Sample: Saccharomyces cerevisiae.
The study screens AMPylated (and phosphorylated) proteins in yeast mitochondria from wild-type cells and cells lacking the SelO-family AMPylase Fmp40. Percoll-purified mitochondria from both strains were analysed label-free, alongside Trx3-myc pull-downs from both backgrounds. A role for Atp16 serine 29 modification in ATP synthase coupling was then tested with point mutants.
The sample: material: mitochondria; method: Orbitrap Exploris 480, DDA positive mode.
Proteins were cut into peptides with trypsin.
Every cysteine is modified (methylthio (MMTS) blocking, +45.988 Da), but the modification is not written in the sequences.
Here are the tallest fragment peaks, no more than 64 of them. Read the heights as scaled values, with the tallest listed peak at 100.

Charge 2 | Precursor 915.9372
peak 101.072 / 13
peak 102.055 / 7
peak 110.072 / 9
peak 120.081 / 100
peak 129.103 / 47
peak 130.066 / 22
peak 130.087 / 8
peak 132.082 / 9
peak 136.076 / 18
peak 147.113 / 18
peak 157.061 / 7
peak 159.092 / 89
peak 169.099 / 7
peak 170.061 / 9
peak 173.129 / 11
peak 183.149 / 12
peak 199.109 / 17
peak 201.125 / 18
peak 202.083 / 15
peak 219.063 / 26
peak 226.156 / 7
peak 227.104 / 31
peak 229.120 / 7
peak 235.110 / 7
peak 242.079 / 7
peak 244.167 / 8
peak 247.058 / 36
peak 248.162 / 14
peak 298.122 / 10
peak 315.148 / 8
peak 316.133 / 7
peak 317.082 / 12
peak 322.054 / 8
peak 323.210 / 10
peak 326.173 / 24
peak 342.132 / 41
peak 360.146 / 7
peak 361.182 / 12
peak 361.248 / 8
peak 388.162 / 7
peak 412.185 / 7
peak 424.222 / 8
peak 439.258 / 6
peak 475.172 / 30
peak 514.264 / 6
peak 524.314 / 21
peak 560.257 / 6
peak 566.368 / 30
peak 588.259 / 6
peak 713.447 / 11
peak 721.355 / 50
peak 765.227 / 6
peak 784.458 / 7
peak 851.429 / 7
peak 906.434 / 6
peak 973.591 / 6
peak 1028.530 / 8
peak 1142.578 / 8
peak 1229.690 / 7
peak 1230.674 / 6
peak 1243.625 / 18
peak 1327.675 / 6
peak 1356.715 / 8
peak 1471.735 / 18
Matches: {"CPIDLTNDEFIYLTK": "confident, 99%"}
Modified residues: only the fixed ones; Monoisotopic mass: 1829.8580 Da; Intensity explained: 49%; Bond coverage: 11 of 14; Observed mass: 1829.860 Da; Residues the ladder does not order: C1-P2, D8-E9, F10-I11
Labelled peaks: 147.11 [y1 +K] | 248.16 [y2 +T] | 361.25 [y3 +L] | 524.31 [y4 +Y] | 784.46 [y6 +FI] | 1028.53 [y8 +DE] | 1142.58 [y9 +N] | 1243.63 [y10 +T] | 1356.72 [y11 +L] | 1471.74 [y12 +D] | 247.06 [b2 +CP] | 360.15 [b3 +I] | 475.17 [b4 +D] | 588.26 [b5 +L] | 129.10 [y1-18] | 130.09 [y1-17] | 342.13 [b3-18] | 219.06 [a2] | 560.26 [a5] | 326.17 [int. PID] | 424.22 [int. FIY] | 439.26 [int. PIDL] | 102.06 [imm. E] | 120.08 [imm. F] | 136.08 [imm. Y]